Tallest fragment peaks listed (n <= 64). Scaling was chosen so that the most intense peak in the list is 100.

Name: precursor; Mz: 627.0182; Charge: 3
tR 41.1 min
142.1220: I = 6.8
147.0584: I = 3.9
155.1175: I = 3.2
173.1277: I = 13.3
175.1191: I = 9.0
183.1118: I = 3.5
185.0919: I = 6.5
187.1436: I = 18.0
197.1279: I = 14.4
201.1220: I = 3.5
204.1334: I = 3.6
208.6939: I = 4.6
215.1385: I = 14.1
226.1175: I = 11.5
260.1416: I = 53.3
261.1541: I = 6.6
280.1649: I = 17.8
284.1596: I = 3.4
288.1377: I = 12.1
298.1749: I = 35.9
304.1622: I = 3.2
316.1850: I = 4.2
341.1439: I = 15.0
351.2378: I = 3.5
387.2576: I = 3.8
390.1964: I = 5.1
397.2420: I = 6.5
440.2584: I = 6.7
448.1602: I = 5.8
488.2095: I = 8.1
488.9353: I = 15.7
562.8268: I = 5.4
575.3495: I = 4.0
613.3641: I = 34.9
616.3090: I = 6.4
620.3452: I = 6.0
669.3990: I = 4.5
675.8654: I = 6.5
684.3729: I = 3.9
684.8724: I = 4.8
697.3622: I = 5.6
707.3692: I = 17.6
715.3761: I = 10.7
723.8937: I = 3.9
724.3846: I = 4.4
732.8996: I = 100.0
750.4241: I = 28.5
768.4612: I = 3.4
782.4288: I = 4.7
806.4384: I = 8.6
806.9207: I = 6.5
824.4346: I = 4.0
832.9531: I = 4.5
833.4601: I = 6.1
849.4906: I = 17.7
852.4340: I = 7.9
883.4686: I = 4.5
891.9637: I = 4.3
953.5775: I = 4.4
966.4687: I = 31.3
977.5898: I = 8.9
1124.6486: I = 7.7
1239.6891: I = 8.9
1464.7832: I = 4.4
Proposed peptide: ITTVPENFKVHPLVER
Posterior probability: 0.99
Modified residues: none; Calculated monoisotopic mass: 1878.0363 Da; Error: -1.9 ppm; Bond coverage: 12 of 15; Observed mass: 1878.033 Da; Order taken from the database: E6-N7, P12-V14
Annotation:
142.1220: I = 6.8 = ?
147.0584: I = 3.9 = ?
155.1175: I = 3.2 = ?
173.1277: I = 13.3 = internal-TV-CO
175.1191: I = 9.0 = y1
183.1118: I = 3.5 = internal-TV-H2O
185.0919: I = 6.5 = ?
187.1436: I = 18.0 = a2
197.1279: I = 14.4 = b2-H2O
201.1220: I = 3.5 = internal-TV
204.1334: I = 3.6 = ?
208.6939: I = 4.6 = ?
215.1385: I = 14.1 = b2
226.1175: I = 11.5 = ?
260.1416: I = 53.3 = ?
261.1541: I = 6.6 = ?
280.1649: I = 17.8 = ?
284.1596: I = 3.4 = ?
288.1377: I = 12.1 = ?
298.1749: I = 35.9 = b3-H2O
304.1622: I = 3.2 = y2
316.1850: I = 4.2 = b3
341.1439: I = 15.0 = internal-PEN
351.2378: I = 3.5 = ?
387.2576: I = 3.8 = ?
390.1964: I = 5.1 = ?
397.2420: I = 6.5 = b4-H2O
440.2584: I = 6.7 = ?
448.1602: I = 5.8 = ?
488.2095: I = 8.1 = internal-PENF
488.9353: I = 15.7 = ?
562.8268: I = 5.4 = y9++
575.3495: I = 4.0 = ?
613.3641: I = 34.9 = y5
616.3090: I = 6.4 = internal-PENFK
620.3452: I = 6.0 = ?
669.3990: I = 4.5 = ?
675.8654: I = 6.5 = y11-NH3++
684.3729: I = 3.9 = y11++
684.8724: I = 4.8 = y11++ 13C
697.3622: I = 5.6 = ?
707.3692: I = 17.6 = ?
715.3761: I = 10.7 = internal-PENFKV
723.8937: I = 3.9 = y12-H2O++
724.3846: I = 4.4 = y12-NH3++
732.8996: I = 100.0 = y12++
750.4241: I = 28.5 = y6
768.4612: I = 3.4 = ?
782.4288: I = 4.7 = y13++
806.4384: I = 8.6 = ?
806.9207: I = 6.5 = ?
824.4346: I = 4.0 = y14-NH3++
832.9531: I = 4.5 = y14++
833.4601: I = 6.1 = y14++ 13C
849.4906: I = 17.7 = y7
852.4340: I = 7.9 = ?
883.4686: I = 4.5 = y15++
891.9637: I = 4.3 = ?
953.5775: I = 4.4 = ?
966.4687: I = 31.3 = ?
977.5898: I = 8.9 = y8
1124.6486: I = 7.7 = y9
1239.6891: I = 8.9 = ?
1464.7832: I = 4.4 = y12

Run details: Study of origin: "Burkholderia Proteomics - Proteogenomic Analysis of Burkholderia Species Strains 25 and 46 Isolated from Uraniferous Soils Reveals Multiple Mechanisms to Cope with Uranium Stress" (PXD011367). The sample originates from Burkholderia sp. H5.7(2011). Experimental condition: strain: SRS-46; genome: SAMN08567954; material: cells; treatment: untreated (no uranium); dose: 0 µM uranium; time: 1 day; medium: 4 M medium with 0.04% yeast extract. The sample was digested using trypsin. The instrument was Q Exactive.